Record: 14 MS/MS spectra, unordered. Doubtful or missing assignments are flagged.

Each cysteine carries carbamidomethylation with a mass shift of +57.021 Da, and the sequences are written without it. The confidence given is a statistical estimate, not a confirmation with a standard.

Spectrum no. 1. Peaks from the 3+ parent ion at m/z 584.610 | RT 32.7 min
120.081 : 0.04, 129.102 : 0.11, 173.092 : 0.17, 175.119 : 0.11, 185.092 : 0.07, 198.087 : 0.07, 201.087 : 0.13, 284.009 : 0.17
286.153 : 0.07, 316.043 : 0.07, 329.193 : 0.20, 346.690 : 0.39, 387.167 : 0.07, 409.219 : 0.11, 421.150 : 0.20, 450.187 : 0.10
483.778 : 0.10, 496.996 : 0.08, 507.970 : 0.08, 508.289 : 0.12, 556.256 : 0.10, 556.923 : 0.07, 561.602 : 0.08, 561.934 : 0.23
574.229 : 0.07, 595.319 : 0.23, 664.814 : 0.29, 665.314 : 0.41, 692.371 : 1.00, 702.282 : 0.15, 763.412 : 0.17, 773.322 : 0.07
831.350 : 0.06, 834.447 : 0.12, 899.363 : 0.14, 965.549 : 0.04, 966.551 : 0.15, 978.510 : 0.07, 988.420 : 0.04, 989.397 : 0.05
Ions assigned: {"y6": 692.37, "y6++": 346.69, "y5": 595.32, "y7": 763.41, "y8": 834.45, "y4": 508.29, "y1": 175.12, "y3": 409.22, "internal PS": 185.09, "y10": 978.51, "b2": 286.15, "b7": 831.35, "b9": 989.40, "immonium F": 120.08}
Call: RECEQAGSAAPSVFSR
Confidence in the match: secure
Modifications: only the fixed ones
Molecular formula: C71H114N24O26S
Bonds covered: 10 of 15
Precursor neutral mass: 1750.808 Da
Order not shown by the fragments: R1-E2, C3-A6, F14-S15

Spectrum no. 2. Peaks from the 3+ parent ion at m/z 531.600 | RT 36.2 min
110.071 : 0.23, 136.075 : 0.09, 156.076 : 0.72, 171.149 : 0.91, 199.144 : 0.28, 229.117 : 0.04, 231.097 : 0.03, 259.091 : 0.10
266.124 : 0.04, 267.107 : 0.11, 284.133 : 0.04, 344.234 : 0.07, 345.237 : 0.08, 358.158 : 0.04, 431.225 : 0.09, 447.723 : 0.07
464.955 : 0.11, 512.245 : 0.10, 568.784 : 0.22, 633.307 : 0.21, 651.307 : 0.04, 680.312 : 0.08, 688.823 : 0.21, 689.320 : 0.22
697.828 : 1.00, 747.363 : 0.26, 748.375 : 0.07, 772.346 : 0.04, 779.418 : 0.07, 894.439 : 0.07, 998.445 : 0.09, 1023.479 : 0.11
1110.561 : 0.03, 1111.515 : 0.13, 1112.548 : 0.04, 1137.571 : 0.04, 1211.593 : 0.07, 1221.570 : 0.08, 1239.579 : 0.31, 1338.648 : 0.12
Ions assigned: {"y11++": 697.83, "a2": 171.15, "y1": 156.08, "b2": 199.14, "y12++": 747.36, "immonium H": 110.07, "y11-NH3++": 689.32, "y9++": 568.78, "y10++": 633.31, "y11-H2O++": 688.82, "y2-NH3": 267.11, "y8": 1023.48, "internal EE": 259.09, "y8++": 512.25, "y7++": 447.72, "y7": 894.44, "y6": 779.42, "internal VE": 229.12, "y2-H2O": 266.12, "internal VEE": 358.16, "y2": 284.13, "internal EE-CO": 231.10}
Call: VVEELEDRPELQH
Confidence in the match: secure
Modifications: none
Molecular formula: C68H109N19O25
Bonds covered: 9 of 12
Precursor neutral mass: 1591.778 Da
Order not shown by the fragments: R8-L11

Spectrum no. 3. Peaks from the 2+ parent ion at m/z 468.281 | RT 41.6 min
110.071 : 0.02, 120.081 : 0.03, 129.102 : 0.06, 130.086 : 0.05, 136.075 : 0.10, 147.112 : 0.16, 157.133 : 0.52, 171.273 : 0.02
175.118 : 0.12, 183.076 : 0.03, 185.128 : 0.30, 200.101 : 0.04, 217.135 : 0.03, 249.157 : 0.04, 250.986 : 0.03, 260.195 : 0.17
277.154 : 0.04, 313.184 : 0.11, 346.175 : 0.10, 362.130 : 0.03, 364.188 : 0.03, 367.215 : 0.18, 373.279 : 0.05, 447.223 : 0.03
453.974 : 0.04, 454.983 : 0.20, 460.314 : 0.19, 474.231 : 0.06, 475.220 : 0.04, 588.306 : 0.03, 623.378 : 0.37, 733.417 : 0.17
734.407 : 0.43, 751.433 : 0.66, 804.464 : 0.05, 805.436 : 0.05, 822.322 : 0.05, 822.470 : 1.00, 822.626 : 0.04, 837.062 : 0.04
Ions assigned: {"y7": 822.47, "y6": 751.43, "a2": 157.13, "y6-NH3": 734.41, "y5": 623.38, "b2": 185.13, "y4": 460.31, "y6-H2O++": 367.22, "y6-H2O": 733.42, "y2": 260.20, "y1": 147.11, "b3": 313.18, "internal YSL-H2O": 346.18, "immonium Y": 136.08, "y1-H2O": 129.10, "y1-NH3": 130.09, "y3": 373.28, "y7-NH3": 805.44, "y7-H2O": 804.46, "internal AQ": 200.10, "internal YSL": 364.19}
Call: IAQYSLLK
Confidence in the match: secure
Modifications: none
Molecular formula: C44H74N10O12
Bonds covered: 7 of 7
Precursor neutral mass: 934.547 Da
Order not shown by the fragments: none

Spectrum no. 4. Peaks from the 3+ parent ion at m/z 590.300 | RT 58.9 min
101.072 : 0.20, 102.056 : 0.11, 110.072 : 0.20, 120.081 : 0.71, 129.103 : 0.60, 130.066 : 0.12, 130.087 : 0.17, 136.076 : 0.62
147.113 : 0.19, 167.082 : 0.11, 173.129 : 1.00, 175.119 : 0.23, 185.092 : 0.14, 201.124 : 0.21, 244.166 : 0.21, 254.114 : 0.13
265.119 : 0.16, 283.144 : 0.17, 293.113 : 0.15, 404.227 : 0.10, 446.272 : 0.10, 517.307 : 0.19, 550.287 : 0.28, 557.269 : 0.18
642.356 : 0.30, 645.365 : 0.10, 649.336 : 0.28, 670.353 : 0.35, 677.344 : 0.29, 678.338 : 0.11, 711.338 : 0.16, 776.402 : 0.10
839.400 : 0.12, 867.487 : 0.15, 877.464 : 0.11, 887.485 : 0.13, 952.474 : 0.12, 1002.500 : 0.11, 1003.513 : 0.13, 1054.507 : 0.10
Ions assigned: {"a2": 173.13, "immonium F": 120.08, "y1-H2O": 129.10, "y11++": 649.34, "y2": 244.17, "b2": 201.12, "immonium H": 110.07, "immonium Q": 101.07, "y1": 147.11, "y1-NH3": 130.09, "y6": 711.34, "y8": 952.47, "y7": 839.40}
Call: TVPSSPFTLQSDHQPK
Confidence in the match: probable
Modifications: none
Molecular formula: C78H121N21O26
Bonds covered: 7 of 15
Precursor neutral mass: 1767.878 Da
Order not shown by the fragments: T1-V2, P3-S5, P6-T8, S11-Q14

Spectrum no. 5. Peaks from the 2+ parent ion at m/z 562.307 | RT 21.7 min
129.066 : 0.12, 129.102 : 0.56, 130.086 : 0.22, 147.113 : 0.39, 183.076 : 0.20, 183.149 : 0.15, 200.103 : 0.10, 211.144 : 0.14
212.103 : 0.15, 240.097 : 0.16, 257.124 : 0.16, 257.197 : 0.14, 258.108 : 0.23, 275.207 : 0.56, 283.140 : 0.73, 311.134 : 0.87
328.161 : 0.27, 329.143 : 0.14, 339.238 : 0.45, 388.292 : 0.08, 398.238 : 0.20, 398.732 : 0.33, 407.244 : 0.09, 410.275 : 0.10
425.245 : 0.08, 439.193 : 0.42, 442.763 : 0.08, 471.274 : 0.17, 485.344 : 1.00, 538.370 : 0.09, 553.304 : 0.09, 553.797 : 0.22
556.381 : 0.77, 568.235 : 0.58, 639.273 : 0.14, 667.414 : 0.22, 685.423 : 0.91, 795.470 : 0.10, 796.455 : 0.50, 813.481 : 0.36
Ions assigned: {"y4": 485.34, "y6": 685.42, "b4": 311.13, "y5": 556.38, "a4": 283.14, "b6": 568.24, "y1-H2O": 129.10, "y2": 275.21, "y7-NH3": 796.46, "internal PIK": 339.24, "b5": 439.19, "y1": 147.11, "y7": 813.48, "y7-NH3++": 398.73, "internal AGAQ": 328.16, "internal QE": 258.11, "y6-H2O": 667.41, "y1-NH3": 130.09, "parent-NH3++": 553.80, "b2": 183.08, "y7-H2O++": 398.24, "y9++": 471.27, "b3": 240.10, "internal GAQ": 257.12, "internal PI-CO": 183.15, "a3": 212.10, "b7": 639.27, "y2-H2O": 257.20, "internal AQE": 329.14, "internal PI": 211.14, "internal AG": 129.07, "internal AQ": 200.10, "internal APIK": 410.28, "y7-H2O": 795.47, "y7++": 407.24, "parent-H2O++": 553.30, "y8++": 442.76, "y3": 388.29}
Call: (pyro)-QAGAQEAPIKK
Confidence in the match: secure
Modifications: cyclisation to pyroglutamate on the N-terminus
Molecular formula: C49H82N14O16
Bonds covered: 9 of 10
Precursor neutral mass: 1122.599 Da
Order not shown by the fragments: Q1-A2

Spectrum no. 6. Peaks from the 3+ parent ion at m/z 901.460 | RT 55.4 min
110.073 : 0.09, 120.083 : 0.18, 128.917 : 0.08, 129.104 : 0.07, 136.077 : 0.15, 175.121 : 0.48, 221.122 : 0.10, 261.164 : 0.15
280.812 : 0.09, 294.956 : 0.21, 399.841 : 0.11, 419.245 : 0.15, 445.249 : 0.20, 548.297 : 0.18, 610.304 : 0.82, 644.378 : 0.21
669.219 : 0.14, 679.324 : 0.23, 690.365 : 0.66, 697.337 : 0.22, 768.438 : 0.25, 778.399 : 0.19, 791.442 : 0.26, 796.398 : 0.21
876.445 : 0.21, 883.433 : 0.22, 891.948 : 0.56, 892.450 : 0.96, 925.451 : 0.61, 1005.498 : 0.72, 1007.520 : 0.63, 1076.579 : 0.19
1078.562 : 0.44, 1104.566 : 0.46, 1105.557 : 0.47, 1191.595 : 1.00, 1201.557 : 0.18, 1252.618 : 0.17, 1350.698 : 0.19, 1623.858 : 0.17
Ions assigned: {"y10": 1191.60, "y8": 1005.50, "y6": 690.37, "y1": 175.12, "y9": 1104.57, "y7": 876.45, "y4": 548.30, "immonium Y": 136.08, "y3": 419.25, "immonium H": 110.07}
Call: (ac)-NMPIITSKRYQHSVEWAAELMR
Confidence in the match: probable
Modifications: acetylation on the N-terminus
Molecular formula: C119H188N34O34S2
Bonds covered: 8 of 21
Precursor neutral mass: 2701.358 Da
Order not shown by the fragments: N1-H12, L20-M21

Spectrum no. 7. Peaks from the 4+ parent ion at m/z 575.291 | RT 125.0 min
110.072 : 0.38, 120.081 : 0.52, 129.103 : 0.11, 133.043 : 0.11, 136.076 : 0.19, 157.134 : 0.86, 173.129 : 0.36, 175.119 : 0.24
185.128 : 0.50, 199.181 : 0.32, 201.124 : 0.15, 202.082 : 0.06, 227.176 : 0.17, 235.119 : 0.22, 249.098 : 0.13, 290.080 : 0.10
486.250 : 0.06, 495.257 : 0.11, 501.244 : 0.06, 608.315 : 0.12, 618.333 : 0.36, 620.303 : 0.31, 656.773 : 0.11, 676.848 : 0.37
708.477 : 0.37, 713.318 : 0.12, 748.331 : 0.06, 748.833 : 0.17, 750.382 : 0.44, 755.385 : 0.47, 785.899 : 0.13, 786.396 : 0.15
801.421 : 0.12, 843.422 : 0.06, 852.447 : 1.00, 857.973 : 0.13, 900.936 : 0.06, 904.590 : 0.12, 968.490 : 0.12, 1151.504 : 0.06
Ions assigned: {"y7": 852.45, "a2": 157.13, "immonium F": 120.08, "b2": 185.13, "y12++": 750.38, "immonium H": 110.07, "y11++": 676.85, "y5": 618.33, "internal LS-CO": 173.13, "internal LL-CO": 199.18, "y10++": 620.30, "y1": 175.12, "internal HP": 235.12, "immonium Y": 136.08, "internal LL": 227.18, "y13++ 13C": 786.40, "internal LS": 201.12, "y13++": 785.90, "y8++": 495.26, "internal LSYH": 501.24, "internal SN": 202.08}
Call: ALLSNDNAFLSYHPHPFAQR
Confidence in the match: secure
Modifications: none
Molecular formula: C105H152N30O29
Bonds covered: 9 of 19
Precursor neutral mass: 2297.135 Da
Order not shown by the fragments: A1-L2, L3-N7, S11-Y12, P14-H15, P16-Q19

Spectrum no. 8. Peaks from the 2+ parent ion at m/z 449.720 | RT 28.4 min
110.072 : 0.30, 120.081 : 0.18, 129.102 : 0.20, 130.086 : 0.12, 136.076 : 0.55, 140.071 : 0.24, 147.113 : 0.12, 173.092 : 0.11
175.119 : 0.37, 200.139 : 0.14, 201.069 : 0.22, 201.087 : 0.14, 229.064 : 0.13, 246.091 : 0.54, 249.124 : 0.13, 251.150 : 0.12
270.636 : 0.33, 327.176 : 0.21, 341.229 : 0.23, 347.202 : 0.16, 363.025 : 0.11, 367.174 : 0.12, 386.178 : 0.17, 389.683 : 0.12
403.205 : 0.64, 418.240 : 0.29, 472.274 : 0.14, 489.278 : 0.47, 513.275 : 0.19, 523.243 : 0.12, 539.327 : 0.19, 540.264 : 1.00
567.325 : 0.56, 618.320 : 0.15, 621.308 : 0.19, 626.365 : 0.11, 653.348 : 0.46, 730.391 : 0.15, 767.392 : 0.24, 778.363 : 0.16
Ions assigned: {"y4": 540.26, "y3": 403.21, "b2": 246.09, "y5": 653.35, "y1": 175.12, "y4++": 270.64, "immonium H": 110.07, "y6": 767.39, "y5++": 327.18, "y3-NH3": 386.18, "b2-NH3": 229.06, "internal LH": 251.15, "y4-NH3": 523.24}
Call: MNLHNNR
Confidence in the match: secure
Modifications: none
Molecular formula: C35H59N15O11S
Bonds covered: 5 of 6
Precursor neutral mass: 897.425 Da
Order not shown by the fragments: none

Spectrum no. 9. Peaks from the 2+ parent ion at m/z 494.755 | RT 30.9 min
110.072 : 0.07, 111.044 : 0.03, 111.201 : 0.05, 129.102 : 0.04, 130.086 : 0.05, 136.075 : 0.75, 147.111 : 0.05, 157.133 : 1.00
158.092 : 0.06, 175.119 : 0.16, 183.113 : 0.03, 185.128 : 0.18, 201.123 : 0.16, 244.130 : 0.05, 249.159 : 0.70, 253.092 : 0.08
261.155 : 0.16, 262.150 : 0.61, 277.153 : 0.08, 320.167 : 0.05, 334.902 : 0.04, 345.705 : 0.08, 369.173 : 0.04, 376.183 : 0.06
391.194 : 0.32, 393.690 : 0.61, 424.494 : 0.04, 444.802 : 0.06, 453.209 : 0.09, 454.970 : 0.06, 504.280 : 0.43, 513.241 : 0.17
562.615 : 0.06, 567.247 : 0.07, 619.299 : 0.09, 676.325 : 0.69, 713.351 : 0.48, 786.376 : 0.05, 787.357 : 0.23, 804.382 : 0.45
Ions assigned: {"a2": 157.13, "y6": 676.33, "y7-H2O++": 393.69, "y2": 262.15, "y7": 804.38, "y4": 504.28, "y3": 391.19, "y7-NH3": 787.36, "b2": 185.13, "y1": 175.12, "y5": 619.30, "y1-NH3": 158.09, "y7-H2O": 786.38, "y4-NH3++": 244.13}
Call: AIQGDLESR
Confidence in the match: secure
Modifications: none
Molecular formula: C40H69N13O16
Bonds covered: 7 of 8
Precursor neutral mass: 987.495 Da
Order not shown by the fragments: A1-I2

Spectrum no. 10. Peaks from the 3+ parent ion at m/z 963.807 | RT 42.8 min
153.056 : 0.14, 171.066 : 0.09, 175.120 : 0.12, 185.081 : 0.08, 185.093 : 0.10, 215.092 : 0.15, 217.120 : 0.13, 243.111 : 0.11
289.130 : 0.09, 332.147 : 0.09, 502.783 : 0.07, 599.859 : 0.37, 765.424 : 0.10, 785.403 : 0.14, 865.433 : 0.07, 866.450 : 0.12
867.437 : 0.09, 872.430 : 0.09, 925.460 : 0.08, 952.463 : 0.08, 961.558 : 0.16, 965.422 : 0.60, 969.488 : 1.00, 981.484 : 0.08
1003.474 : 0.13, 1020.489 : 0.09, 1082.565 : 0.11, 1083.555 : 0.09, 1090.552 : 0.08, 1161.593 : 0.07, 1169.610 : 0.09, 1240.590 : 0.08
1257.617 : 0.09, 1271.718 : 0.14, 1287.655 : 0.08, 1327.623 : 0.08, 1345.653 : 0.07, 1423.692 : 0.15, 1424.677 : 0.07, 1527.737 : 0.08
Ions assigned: {"y9": 969.49, "y7": 785.40, "b11-NH3": 1003.47, "y1": 175.12, "y10": 1082.57, "b2": 243.11, "y8": 872.43, "y11": 1169.61, "b11": 1020.49, "b14-H2O": 1257.62, "y9-NH3": 952.46, "y15": 1527.74}
Call: QNLGPASGHGTPASSPSSSSLPSPMSPTPR
Confidence in the match: probable
Modifications: none
Molecular formula: C120H193N37O44S
Bonds covered: 9 of 29
Precursor neutral mass: 2888.399 Da
Order not shown by the fragments: Q1-N2, L3-T11, P12-S15, P16-S19, P24-P29

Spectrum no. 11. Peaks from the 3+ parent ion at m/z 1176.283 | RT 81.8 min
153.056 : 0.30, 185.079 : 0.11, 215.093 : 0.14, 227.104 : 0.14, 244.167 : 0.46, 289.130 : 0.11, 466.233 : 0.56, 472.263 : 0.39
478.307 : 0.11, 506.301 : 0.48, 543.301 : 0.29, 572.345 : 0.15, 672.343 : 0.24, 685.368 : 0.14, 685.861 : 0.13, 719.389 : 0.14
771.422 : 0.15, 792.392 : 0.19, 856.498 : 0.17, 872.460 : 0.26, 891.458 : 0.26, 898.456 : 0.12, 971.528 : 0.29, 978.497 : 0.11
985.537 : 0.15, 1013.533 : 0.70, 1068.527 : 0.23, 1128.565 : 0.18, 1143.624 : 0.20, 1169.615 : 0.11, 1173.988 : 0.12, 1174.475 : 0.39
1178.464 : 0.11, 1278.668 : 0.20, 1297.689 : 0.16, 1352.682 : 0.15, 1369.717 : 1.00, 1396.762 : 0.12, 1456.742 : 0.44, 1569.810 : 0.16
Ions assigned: {"y13": 1369.72, "internal PPGVD": 466.23, "y2": 244.17, "y14": 1456.74, "y4": 472.26, "y5": 543.30, "y8": 872.46, "y6": 672.34, "y11": 1143.62, "y22++": 1128.57, "y15": 1569.81, "y7": 771.42, "y9": 985.54, "y13-NH3": 1352.68, "internal PE": 227.10, "y13++": 685.37}
Call: TRK(carb)YTLPPGVDPTQVSSSLSPEGTLTVEAPMPK
Confidence in the match: favoured
Next best: (carb)-TRKYTLPPGVDPTQVSSSLSPEGTLTVEAPMPK (outside chance)
Precursor neutral mass: 3525.827 Da

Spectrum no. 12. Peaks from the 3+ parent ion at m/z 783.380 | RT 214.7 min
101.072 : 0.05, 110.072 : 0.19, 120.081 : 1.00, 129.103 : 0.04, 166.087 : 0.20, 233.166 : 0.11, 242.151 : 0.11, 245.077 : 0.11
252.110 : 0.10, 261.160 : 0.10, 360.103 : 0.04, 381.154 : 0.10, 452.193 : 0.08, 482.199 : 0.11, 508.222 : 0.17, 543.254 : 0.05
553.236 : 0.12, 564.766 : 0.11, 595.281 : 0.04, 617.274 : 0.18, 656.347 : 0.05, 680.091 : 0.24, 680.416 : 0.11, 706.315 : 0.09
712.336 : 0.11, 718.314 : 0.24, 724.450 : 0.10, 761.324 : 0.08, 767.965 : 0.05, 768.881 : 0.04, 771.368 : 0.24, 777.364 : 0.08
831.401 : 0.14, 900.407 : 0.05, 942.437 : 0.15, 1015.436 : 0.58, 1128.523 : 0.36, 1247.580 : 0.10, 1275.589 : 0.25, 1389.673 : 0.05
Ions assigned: {"immonium F": 120.08, "b9": 1015.44, "b10": 1128.52, "b11": 1275.59, "y7": 718.31, "b7": 771.37, "y1": 166.09, "immonium H": 110.07, "y6": 617.27, "b9++": 508.22, "y9-NH3": 942.44, "y8": 831.40, "internal LQ": 242.15, "internal LF-CO": 233.17, "internal DE": 245.08, "b10++": 564.77, "internal LF": 261.16, "internal GGHE": 381.15, "internal GGH": 252.11, "parent-NH3+++": 777.36, "b5": 543.25, "b8": 900.41, "immonium Q": 101.07, "internal DED": 360.10}
Call: ARGEELDEDLFLQLTGGHEAF at M+1
Confidence in the match: probable
Modifications: none
Molecular formula: C103H155N27O36
Bonds covered: 10 of 20
Precursor neutral mass: 2347.118 Da (M+1 peak)
Order not shown by the fragments: A1-E5, L6-D7, L12-Q13, G16-A20

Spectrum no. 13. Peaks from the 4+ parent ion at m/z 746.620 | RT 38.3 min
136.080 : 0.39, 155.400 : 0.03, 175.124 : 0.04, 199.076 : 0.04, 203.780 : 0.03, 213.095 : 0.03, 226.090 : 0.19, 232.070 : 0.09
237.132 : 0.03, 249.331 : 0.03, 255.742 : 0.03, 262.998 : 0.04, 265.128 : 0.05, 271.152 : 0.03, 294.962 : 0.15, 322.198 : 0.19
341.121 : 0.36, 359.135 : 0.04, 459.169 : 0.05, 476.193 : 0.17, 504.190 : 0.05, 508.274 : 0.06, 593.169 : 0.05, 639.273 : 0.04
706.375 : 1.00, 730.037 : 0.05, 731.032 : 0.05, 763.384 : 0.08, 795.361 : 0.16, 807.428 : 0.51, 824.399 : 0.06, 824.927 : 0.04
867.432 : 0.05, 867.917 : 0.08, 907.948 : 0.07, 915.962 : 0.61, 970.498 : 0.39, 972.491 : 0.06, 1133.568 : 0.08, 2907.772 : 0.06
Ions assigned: -
Call: (ac)-VRIGGSTDTGKHIKENDYYTPTGEFR
Confidence in the match: uncertain
Precursor neutral mass: 2982.451 Da

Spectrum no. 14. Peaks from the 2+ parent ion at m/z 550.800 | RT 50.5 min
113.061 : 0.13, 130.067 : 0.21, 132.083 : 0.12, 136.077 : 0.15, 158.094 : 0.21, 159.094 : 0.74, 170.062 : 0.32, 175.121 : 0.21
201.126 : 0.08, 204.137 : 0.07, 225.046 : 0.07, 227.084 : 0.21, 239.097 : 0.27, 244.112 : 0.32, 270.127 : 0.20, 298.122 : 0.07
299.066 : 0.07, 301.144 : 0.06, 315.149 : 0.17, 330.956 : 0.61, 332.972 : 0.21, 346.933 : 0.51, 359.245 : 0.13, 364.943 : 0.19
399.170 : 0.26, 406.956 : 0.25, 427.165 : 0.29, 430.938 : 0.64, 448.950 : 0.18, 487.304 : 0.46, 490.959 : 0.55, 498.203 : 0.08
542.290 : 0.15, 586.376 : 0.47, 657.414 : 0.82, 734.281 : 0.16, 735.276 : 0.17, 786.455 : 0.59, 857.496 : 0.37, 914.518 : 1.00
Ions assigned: {"y9": 914.52, "y6": 657.41, "immonium W": 159.09, "y7": 786.46, "y5": 586.38, "y4": 487.30, "y8": 857.50, "b2": 244.11, "y1": 175.12, "y1-NH3": 158.09, "b3": 315.15, "parent-NH3++": 542.29, "y3": 359.25}
Call: WGAEAVQALR
Confidence in the match: secure
Modifications: none
Molecular formula: C49H77N15O14
Bonds covered: 8 of 9
Precursor neutral mass: 1099.585 Da
Order not shown by the fragments: A8-L9

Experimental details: The sample comes from Homo sapiens. How were the ions fragmented? By HCD.